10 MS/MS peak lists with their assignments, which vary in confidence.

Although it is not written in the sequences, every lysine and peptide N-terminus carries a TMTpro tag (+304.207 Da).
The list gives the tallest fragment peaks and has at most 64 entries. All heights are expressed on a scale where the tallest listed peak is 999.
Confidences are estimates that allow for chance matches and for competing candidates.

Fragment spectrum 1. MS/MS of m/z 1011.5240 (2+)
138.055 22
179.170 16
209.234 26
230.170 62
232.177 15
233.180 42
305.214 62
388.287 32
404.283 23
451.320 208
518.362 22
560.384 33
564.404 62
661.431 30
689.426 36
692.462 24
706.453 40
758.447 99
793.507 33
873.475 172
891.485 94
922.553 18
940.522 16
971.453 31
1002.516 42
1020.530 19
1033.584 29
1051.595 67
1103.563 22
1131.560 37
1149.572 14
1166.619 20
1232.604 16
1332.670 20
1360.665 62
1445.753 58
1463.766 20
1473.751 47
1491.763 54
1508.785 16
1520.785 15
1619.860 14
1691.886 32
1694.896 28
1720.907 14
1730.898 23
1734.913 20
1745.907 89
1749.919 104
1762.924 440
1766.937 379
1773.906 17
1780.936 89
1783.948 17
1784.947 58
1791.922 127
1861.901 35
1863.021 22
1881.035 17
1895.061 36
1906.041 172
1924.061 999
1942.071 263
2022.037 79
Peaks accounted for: y1 +K 451.320 | y2 +I 564.404 | y3 +Q 692.462 | y4 +T 793.507 | y5 +E 922.553 | y6 +E 1051.595 | y7 +D 1166.619 | b1 +V 404.283 | b2 +R 560.384 | b3 +E 689.426 | b5 +S(+79.97)D 971.453 | y6-H2O 1033.584 | y10-H3PO4 1520.785 | b4-H3PO4 758.447 | b5-H3PO4 873.475 | b7-H3PO4 1131.560 | b8-H3PO4 1232.604 | b9-H3PO4 1360.665 | b10-H3PO4 1473.751 | a3 661.431 | p-H2O²⁺ 1002.516 | p 2022.037 | whole tag 305.214
Candidate: VRES(+79.97)DEETQIK
Reliability: 99%
PTMs: phosphorylation on S4
Precursor mass error: +0.3 ppm
Backbone bonds with an ion: 10 of 10
From protein: Apolipoprotein B-100 (APOB, P04114)
Observed mass: 2021.033 Da

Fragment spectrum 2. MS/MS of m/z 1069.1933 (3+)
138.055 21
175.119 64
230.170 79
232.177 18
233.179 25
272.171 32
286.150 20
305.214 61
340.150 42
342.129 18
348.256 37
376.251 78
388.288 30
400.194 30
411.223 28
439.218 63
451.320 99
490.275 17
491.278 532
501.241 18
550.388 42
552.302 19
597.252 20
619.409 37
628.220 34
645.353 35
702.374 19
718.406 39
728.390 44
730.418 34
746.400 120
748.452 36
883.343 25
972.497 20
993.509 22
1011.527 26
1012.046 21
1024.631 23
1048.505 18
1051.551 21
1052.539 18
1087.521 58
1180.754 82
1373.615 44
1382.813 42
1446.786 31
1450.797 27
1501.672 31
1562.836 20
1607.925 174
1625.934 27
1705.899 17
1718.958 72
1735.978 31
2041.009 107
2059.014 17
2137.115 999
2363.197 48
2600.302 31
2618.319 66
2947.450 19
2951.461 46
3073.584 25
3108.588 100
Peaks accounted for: y1 +K 451.320 | y2 +V 550.388 | y9 1705.899 | b1 +A 376.251 | b2 +D 491.278 | b4 +PG 645.353 | b5 +T 746.400 | b7 +PE 972.497 | y3-H3PO4 619.409 | y4-H3PO4 748.452 | y5-H3PO4 1180.754 | y7-H3PO4 1382.813 | y9-H3PO4 1607.925 | y10-H3PO4 1735.978 | b5-H2O 728.390 | a1 348.256 | a5 718.406 | whole tag 305.214
Candidate: ADPGTPENGNDQPQSDKES(+79.97)VK
Reliability: 90%
PTMs: phosphorylation on S19
Precursor mass error: -5.5 ppm
Backbone bonds with an ion: 8 of 20
From protein: Endomucin (EMCN, Q9ULC0)
Observed mass: 3204.558 Da

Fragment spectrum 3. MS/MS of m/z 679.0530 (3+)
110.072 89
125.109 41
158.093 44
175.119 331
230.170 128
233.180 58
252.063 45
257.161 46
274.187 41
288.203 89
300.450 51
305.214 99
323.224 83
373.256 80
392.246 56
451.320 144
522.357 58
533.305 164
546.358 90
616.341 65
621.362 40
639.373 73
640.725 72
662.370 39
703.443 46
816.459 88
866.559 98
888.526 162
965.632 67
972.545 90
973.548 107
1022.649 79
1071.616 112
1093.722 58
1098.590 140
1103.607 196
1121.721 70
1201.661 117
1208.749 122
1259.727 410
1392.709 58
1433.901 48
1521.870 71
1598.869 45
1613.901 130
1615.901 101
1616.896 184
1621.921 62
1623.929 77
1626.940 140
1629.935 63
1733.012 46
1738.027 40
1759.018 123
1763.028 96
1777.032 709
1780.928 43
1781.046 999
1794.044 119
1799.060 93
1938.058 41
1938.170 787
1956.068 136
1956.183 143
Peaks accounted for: y1 +R 175.119 | y2 +V 274.187 | y5 +GTT 533.305 | b2 +KE 866.559 | b3 +V 965.632 | b4 +G 1022.649 | b5 +V 1121.721 | b6 +S 1208.749 | y1-NH3 158.093 | y2-NH3 257.161 | y6-H3PO4 616.341 | y8-H3PO4 816.459 | y10-H3PO4 972.545 | y11-H3PO4 1071.616 | a5 1093.722 | whole tag 305.214 | y10-H3PO4+i 973.548
Candidate: KEVGVSIT(+79.97)GTTVR
Reliability: 95%
PTMs: phosphorylation on T8
Precursor mass error: +0.0 ppm
Backbone bonds with an ion: 8 of 12
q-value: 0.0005
From protein: Titin (TTN, Q8WZ42)
Observed mass: 2034.137 Da

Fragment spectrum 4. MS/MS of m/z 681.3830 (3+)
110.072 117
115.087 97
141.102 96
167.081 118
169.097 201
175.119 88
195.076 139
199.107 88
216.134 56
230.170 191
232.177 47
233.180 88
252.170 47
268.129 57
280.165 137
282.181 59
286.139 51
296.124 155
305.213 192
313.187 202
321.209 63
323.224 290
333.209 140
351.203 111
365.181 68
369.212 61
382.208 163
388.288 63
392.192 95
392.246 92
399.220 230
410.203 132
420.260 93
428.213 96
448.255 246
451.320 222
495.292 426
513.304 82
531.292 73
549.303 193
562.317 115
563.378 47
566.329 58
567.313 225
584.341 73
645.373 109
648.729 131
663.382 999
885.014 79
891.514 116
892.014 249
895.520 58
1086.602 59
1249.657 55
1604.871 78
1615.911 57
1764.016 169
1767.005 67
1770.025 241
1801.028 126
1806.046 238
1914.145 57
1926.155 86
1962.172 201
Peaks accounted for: y1 +K 451.320 | y4²⁺ +EIK 563.378 | b1 +S 392.246 | b3-H3PO4 562.317 | p-H3PO4³⁺ 648.729 | whole tag 305.213
Candidate: SS(+79.97)TQEEIKK
Reliability: 60%
Other candidates: SST(+79.97)QEEIKK 30%
Positional isomers that this scan does not fully resolve.
From protein: Cofilin-2 (CFL2, Q9Y281)
Observed mass: 2041.127 Da

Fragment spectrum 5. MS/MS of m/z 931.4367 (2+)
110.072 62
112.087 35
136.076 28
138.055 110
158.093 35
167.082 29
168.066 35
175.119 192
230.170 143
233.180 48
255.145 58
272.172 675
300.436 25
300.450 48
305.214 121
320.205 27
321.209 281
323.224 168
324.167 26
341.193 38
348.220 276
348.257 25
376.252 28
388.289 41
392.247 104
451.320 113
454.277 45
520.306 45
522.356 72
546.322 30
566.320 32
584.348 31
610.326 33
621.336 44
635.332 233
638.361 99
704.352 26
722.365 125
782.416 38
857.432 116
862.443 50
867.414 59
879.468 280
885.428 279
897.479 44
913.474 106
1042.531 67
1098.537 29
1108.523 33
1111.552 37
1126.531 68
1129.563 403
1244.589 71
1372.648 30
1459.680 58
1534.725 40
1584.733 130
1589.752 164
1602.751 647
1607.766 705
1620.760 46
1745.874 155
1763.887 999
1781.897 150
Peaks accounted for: y1 +R 175.119 | y2 +P 272.172 | b1 +S 392.247 | b2 +Q 520.306 | b3 +D 635.332 | b4 +S 722.365 | b5 +Y 885.428 | b8 +PGS 1126.531 | y1-NH3 158.093 | y2-NH3 255.145 | y3-H3PO4 341.193 | y4-H3PO4 454.277 | y6-H3PO4 638.361 | y8-H3PO4 782.416 | y9-H3PO4 879.468 | y10-H3PO4 1042.531 | y11-H3PO4 1129.563 | y12-H3PO4 1244.589 | y13-H3PO4 1372.648 | b4-H2O 704.352 | b5-H2O 867.414 | b8-H2O 1108.523 | a5 857.432 | a8 1098.537 | imm. R-NH3 112.087 | imm. Y 136.076 | whole tag 305.214
Candidate: SQDSYPGSPSLS(+79.97)PR
Reliability: 98%
PTMs: phosphorylation on S12
Precursor mass error: +0.5 ppm
Backbone bonds with an ion: 8 of 13
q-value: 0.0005
From protein: Ran-binding protein 10 (RANBP10, Q6VN20)
Observed mass: 1860.859 Da

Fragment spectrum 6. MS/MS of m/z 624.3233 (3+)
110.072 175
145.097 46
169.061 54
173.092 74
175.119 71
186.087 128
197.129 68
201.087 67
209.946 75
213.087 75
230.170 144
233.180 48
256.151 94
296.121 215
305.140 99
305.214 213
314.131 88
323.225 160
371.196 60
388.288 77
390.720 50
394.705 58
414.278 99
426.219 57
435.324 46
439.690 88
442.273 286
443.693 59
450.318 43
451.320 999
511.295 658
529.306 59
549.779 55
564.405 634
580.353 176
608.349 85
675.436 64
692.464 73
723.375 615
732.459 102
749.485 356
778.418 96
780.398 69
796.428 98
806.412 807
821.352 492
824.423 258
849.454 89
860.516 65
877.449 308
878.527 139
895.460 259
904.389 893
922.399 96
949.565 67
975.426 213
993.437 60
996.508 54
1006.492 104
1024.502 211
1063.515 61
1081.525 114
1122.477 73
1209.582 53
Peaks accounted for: y1 +K 451.320 | y2 +L 564.405 | y3 +Q 692.464 | y4 +G 749.485 | y5 +E 878.527 | y6 +A 949.565 | b1 +H 442.273 | b2²⁺ +S(+79.97) 305.140 | b4 +PD 821.352 | b5 +T 922.399 | b6 +A 993.437 | b7 +E 1122.477 | y3-NH3 675.436 | y4-NH3 732.459 | y5-H2O 860.516 | b2-H3PO4 511.295 | b2-H3PO4²⁺ 256.151 | b3-H3PO4 608.349 | b4-H3PO4 723.375 | b5-H3PO4 824.423 | b5-H2O 904.389 | b6-H3PO4 895.460 | b6-H2O 975.426 | b7-H3PO4 1024.502 | b8-H3PO4 1081.525 | b9-H3PO4 1209.582 | a1 414.278 | int(TA-CO) 145.097 | int(TA) 173.092 | int(GQ) 186.087 | int(AE) 201.087 | int(PD) 213.087 | imm. H 110.072 | whole tag 305.214
Candidate: HS(+79.97)PDTAEGQLK
Reliability: 99%
PTMs: phosphorylation on S2
Precursor mass error: -0.1 ppm
Backbone bonds with an ion: 9 of 10
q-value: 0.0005
From protein: Rapamycin-insensitive companion of mTOR (RICTOR, Q6R327)
Observed mass: 1869.948 Da

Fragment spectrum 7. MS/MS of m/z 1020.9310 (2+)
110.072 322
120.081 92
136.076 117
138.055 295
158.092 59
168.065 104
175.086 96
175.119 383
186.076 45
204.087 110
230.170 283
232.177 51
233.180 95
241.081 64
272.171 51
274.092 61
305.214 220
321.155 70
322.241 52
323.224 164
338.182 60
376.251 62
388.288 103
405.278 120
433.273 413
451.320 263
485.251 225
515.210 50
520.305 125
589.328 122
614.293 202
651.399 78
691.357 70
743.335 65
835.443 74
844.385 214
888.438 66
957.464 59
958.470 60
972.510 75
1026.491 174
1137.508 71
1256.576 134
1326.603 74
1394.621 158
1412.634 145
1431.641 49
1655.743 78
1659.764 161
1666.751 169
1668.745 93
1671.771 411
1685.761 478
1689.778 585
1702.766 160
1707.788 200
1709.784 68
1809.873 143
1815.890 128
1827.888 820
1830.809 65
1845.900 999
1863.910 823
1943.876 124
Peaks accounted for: y1 +R 175.119 | y2 +Y 338.182 | y3 +F 485.251 | y4 +E 614.293 | y5 +E 743.335 | y6 +T 844.385 | y7 +I 957.464 | b1 +Q 433.273 | b2 +S 520.305 | y1-NH3 158.092 | y2-NH3 321.155 | y8-H3PO4 1026.491 | y10-H3PO4 1256.576 | b3-H3PO4 589.328 | a1 405.278 | imm. F 120.081 | imm. Y 136.076 | whole tag 305.214 | y7+i 958.470
Candidate: QSS(+79.97)TES(+79.97)ITEEFYR
Reliability: 95%
PTMs: phosphorylation on S3 and phosphorylation on S6
Precursor mass error: +1.2 ppm
Backbone bonds with an ion: 9 of 12
From protein: A-kinase anchor protein SPHKAP (SPHKAP, Q2M3C7)
Observed mass: 2039.847 Da

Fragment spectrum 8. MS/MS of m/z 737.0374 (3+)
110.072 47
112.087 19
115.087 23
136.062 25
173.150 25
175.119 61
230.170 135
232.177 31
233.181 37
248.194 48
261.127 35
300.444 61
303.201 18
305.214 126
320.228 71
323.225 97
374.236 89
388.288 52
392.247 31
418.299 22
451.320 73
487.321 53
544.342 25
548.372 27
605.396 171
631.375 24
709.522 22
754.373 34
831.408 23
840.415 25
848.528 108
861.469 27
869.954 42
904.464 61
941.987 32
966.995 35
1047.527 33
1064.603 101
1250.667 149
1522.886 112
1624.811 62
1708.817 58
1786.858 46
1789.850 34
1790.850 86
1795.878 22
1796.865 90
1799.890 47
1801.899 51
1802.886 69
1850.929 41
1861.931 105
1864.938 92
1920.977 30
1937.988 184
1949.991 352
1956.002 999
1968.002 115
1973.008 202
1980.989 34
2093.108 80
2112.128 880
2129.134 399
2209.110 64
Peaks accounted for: y1 +K 451.320 | y3 +PG 605.396 | y3²⁺ 303.201 | y5 +SR 848.528 | y7 +SE 1064.603 | y9 +GE 1250.667 | y13 1624.811 | b2-H3PO4 487.321 | b3-H3PO4 544.342 | b4-H3PO4 631.375 | b6-H3PO4 861.469 | b8-H3PO4 1047.527 | p 2209.110 | imm. R-NH3 112.087 | whole tag 305.214
Candidate: S(+79.97)LGSTEGESESRPGK
Reliability: 70%
Other candidates: SLGS(+79.97)TEGESESRPGK 15%; other 15%
Positional isomers that this scan does not fully resolve.
From protein: Regulator of G-protein signaling 14 (RGS14, O43566)
Observed mass: 2208.090 Da

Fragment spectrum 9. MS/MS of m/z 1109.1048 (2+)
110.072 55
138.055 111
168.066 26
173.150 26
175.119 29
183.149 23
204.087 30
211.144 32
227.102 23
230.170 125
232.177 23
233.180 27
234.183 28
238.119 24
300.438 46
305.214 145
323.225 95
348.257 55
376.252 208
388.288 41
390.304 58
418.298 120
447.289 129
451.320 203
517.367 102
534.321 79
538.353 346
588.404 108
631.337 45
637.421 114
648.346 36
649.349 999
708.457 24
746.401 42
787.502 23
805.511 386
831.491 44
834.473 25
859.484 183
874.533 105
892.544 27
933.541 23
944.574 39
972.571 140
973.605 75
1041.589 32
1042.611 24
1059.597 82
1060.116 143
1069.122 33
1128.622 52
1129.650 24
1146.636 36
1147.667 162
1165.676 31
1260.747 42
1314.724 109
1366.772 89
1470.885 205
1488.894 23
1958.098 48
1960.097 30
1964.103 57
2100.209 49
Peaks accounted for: y1 +K 451.320 | y2 +S 538.353 | y3 +V 637.421 | y4 +A 708.457 | y5 +P 805.511 | b1 +A 376.252 | b2 +A 447.289 | b3 +S 534.321 | b4 +D 649.349 | b5 +P 746.401 | b6 +L 859.484 | b7 +L 972.571 | b8 +S 1059.597 | b9 +S 1146.636 | y5-H2O 787.502 | y6-H3PO4 874.533 | y7-H3PO4 973.605 | y9-H3PO4 1147.667 | y10-H3PO4 1260.747 | y12-H3PO4 1470.885 | b4-H2O 631.337 | b8-H2O 1041.589 | b9-H2O 1128.622 | b11-H3PO4 1314.724 | a1 348.257 | a6 831.491 | a7 944.574 | p-H3PO4²⁺ 1060.116 | int(PL-CO) 183.149 | int(PL) 211.144 | whole tag 305.214
Candidate: AASDPLLSSVS(+79.97)PAVSK
Reliability: 98%
PTMs: phosphorylation on S11
Precursor mass error: -0.0 ppm
Backbone bonds with an ion: 14 of 15
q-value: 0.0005
From protein: Transcription factor E3 (TFE3, P19532)
Observed mass: 2216.195 Da

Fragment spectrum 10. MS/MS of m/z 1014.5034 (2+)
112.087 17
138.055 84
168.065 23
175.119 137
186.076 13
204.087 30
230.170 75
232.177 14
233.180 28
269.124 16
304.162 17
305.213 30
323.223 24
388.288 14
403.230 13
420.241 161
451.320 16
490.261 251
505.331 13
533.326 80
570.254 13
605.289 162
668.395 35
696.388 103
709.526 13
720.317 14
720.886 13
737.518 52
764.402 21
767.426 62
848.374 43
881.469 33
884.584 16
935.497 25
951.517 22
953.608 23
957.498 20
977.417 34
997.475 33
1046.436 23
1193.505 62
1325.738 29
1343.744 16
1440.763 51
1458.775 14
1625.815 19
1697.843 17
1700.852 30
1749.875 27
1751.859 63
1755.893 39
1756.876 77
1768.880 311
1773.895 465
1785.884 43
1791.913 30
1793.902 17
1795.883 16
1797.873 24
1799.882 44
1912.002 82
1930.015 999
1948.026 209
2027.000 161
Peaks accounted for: y1 +R 175.119 | y2 +E 304.162 | y3 +V 403.230 | y4 +S 490.261 | y5 +D 605.289 | y6 +D 720.317 | y7 +Q 848.374 | y8 +E 977.417 | b1 +K 737.518 | b2 +F 884.584 | y9-H3PO4 1046.436 | y10-H3PO4 1193.505 | b3-H3PO4 953.608 | b6-H3PO4 1325.738 | b7-H3PO4 1440.763 | b7-H3PO4²⁺ 720.886 | b8-H3PO4²⁺ 764.402 | b10-H3PO4 1755.893 | a1 709.526 | imm. R-NH3 112.087 | whole tag 305.213
Candidate: KFS(+79.97)EQDDSVER
Reliability: 99%
PTMs: phosphorylation on S3
Precursor mass error: +3.2 ppm
Backbone bonds with an ion: 10 of 10
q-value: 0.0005
From protein: LIM domain only protein 7 (LMO7, Q8WWI1)
Observed mass: 2026.992 Da

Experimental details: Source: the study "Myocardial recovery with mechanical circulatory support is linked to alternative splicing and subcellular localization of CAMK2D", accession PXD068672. The sample is from Homo sapiens. SP3 digestion with Lys-C/trypsin, serial TiO2 then Fe-NTA phosphopeptide enrichment, TMTpro labelling, high-pH reversed-phase fractionation into 12 fractions, nanoLC C18 on Q Exactive HF-X, MS2 by HCD. The proteins underwent trypsin digestion. The measurements were made on Q Exactive HF-X. Note that fragments of known charge are reported as if singly charged.